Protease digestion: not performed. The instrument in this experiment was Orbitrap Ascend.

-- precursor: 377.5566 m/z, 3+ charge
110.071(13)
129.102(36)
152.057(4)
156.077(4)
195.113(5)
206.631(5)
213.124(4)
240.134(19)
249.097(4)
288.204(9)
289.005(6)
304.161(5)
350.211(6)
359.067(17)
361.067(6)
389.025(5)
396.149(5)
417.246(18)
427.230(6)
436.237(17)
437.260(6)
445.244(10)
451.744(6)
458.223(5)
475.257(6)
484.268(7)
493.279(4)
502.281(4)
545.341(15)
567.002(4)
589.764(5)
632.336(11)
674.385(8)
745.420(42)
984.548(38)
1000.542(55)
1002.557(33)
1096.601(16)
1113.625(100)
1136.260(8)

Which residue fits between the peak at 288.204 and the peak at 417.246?
The match is glutamate (E): gap 129.042, residue mass 129.043.

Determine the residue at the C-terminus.
Residue: leucine or isoleucine (L/I).

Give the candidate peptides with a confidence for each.
KEKAEKERL (confident, 99%)

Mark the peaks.
240.134  b2-H2O
288.204  y2
417.246  y3
437.260  y7²⁺
458.223  internal EKAE
545.341  y4
674.385  y5
745.420  y6
984.548  y8-H2O
1002.557  y8

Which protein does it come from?
Protein diaphanous homolog 1 (DIAPH1, O60610), residues 1169 to 1177.

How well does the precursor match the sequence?
Taking 377.5558 as the calculated m/z, the error equals +2.2 ppm.